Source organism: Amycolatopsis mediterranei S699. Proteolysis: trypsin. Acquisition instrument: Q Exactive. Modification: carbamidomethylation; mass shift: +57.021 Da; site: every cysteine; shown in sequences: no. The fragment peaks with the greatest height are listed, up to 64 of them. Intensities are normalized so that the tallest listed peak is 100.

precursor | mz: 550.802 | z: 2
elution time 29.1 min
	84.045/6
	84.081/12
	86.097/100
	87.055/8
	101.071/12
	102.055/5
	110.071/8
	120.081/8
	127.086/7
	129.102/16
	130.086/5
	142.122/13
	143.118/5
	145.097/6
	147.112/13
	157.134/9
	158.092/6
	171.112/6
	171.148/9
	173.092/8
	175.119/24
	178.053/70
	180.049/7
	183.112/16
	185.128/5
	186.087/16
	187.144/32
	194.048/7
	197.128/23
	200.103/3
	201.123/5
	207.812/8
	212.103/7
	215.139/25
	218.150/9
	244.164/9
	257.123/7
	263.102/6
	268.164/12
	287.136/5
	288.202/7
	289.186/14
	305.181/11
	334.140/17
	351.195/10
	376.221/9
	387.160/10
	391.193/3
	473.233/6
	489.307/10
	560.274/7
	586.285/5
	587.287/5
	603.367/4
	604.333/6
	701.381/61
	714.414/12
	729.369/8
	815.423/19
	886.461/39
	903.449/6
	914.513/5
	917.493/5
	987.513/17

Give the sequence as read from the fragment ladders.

The 2+ precursor at m/z 550.802 corresponds to a neutral mass of 1099.589 Da.

y ladder as read from the C-terminus, with water plus a proton (19.018) as the base:
y1 147.112: +128.094 = K
y3 305.181: +158.069 = a gap consistent with A + S, or G + T
y4 376.221: +71.040 = A
y5 489.307: +113.086 = L/I
y6 604.333: +115.026 = D
y7 701.381: +97.048 = P
y8 815.423: +114.042 = N
y9 886.461: +71.038 = A
y10 987.513: +101.052 = T
Delta mass, final y ion to intact peptide (MH+): 113.08 = L/I

What the steps support is LTANPDLA<158.069>K; they leave the rest open. L = Leu or Ile.

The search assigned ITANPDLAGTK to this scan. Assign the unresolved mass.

158.069 Da is GT, whose residues add up to 158.069.
Calculated mass 1099.587 Da; observed 1099.589 Da.

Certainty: 0.99
Labelled peaks: immonium K-NH3 = 84.08; immonium L/I = 86.10; immonium N = 87.06; y1-H2O+ = 129.10; y1-NH3+ = 130.09; int TA-CO = 145.10; y1+ = 147.11; int LA-CO = 157.13; int AN-CO = 158.09; int TA = 173.09; int LA = 185.13; int AN = 186.09; a2+ = 187.14; b2-H2O+ = 197.13; int NP = 212.10; b2+ = 215.14; b3-H2O+ = 268.16; int TAN = 287.14; y3+ = 305.18; y7++ = 351.20; y4+ = 376.22; y5+ = 489.31; y6+ = 604.33; y7+ = 701.38; y8+ = 815.42; y9+ = 886.46; y10+ = 987.51